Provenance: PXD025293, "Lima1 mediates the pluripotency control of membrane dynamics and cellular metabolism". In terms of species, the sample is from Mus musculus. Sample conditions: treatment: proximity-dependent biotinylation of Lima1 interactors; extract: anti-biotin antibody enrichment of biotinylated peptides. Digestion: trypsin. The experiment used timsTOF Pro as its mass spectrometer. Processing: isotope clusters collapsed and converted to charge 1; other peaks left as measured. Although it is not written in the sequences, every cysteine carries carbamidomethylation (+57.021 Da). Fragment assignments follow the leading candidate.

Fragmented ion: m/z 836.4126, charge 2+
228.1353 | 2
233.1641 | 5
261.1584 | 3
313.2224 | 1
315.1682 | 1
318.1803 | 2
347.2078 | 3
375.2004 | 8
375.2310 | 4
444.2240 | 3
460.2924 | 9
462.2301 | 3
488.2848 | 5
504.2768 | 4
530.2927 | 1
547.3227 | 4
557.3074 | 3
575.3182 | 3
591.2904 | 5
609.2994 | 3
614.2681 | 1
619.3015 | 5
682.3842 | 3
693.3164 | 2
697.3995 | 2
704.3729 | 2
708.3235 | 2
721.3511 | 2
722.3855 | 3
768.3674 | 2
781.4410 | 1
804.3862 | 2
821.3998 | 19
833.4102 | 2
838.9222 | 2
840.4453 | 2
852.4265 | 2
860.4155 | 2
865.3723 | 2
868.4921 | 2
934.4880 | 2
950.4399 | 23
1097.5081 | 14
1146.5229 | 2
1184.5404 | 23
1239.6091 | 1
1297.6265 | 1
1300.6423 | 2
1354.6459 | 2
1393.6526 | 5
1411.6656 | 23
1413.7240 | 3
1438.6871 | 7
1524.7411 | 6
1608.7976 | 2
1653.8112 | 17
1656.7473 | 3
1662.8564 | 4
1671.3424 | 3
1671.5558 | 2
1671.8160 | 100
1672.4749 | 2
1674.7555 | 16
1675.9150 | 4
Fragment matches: 1671.82 (parent); 1411.67 (y13); 1184.54 (y10); 950.44 (y8); 821.40 (y7); 1097.51 (y9); 460.29 (a5); 375.20 (b4); 1524.74 (y14); 488.28 (b5); 1393.65 (y13-H2O); 233.16 (a2); 619.30 (y5); 504.28 (y4); 375.23 (y3); 547.32 (a6); 575.32 (b6); 722.39 (b7); 557.31 (b6-H2O); 261.16 (b2); 347.21 (a4); 1354.65 (y12); 704.37 (b7-H2O); 228.14 (int IGG); 833.41 (b8-H2O); 318.18 (b3); 1297.63 (y11); 315.17 (int GGLS)
Plausible peptides:
1) FIGGLSFETTDESLR (firm)
Precursor mass error: -2.7 ppm; Bond coverage: 11 of 14; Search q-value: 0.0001; Precursor neutral mass: 1670.811 Da; Stretches of unproven order: S13-R15